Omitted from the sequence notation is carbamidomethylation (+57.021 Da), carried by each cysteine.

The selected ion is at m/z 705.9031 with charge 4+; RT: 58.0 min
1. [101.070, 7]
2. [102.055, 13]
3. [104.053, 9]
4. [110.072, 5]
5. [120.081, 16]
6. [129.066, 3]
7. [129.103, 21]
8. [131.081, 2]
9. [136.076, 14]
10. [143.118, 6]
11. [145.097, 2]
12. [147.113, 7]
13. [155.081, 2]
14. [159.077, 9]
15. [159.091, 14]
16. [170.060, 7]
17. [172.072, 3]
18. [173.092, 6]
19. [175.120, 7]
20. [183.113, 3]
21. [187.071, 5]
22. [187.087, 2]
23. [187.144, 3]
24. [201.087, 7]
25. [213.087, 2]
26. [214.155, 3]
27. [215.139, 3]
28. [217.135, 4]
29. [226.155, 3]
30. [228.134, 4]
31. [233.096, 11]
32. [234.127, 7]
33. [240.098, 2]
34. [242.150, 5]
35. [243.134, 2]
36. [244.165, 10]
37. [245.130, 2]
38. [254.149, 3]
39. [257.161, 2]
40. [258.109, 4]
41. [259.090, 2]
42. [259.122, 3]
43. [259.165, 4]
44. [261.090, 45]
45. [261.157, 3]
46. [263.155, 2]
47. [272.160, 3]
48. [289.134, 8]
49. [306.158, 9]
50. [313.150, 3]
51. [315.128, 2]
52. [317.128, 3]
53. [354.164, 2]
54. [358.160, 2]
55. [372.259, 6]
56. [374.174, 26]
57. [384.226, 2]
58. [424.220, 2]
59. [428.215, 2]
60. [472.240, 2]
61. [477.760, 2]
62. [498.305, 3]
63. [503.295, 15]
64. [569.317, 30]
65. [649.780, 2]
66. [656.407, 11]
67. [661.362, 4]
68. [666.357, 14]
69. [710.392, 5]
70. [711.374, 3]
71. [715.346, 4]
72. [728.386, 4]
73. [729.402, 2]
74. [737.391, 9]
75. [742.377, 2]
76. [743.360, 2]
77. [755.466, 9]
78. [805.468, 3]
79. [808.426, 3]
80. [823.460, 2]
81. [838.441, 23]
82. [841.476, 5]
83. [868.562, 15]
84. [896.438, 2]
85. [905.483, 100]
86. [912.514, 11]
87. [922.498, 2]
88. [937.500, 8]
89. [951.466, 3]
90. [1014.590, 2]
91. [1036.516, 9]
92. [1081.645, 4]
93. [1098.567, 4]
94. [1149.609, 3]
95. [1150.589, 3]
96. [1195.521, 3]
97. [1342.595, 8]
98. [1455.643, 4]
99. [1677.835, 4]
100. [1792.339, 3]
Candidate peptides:
1. KQLQETLAEGITGEQLNVLVGNIKPK (99%)
Modified residues: none
Formula: C124H214N34O40
Monoisotopic mass: 2819.5757 Da
Error: +2.7 ppm
Cleavages seen: 13 of 25
From protein: M18 family aminopeptidase (TPE_1815, S6A8R5)
Residues the ladder does not order: K1-Q2, L3-Q4, E5-T6, E9-G10, T12-V18, G21-I23
Peak identities:
147.113: y1
244.165: y2
372.259: y3
656.407: y6
755.466: y7
868.562: y8
805.468: y15(2+)
257.161: b2
498.305: b4
728.386: b6
841.476: b7
912.514: b8
1098.567: b10
129.103: y1-H2O
226.155: y2-H2O
120.081: b2-H2O(2+)
710.392: b6-H2O
711.374: b6-NH3
823.460: b7-H2O
101.070: imm(Q)
102.055: imm(E)
Probable second peptide in the scan: MELMPFAQISSR/2 at m/z 705.35, with y1 175.120, b2 261.090, b3 374.174, y6 661.362, y7 808.426, y8 905.483, y10 1149.609

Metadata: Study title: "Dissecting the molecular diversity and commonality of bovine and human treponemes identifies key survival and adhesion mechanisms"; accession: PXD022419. The sample: organism: Treponema pedis; material: cell pellet. The protease used was trypsin. Spectra were acquired on Q Exactive.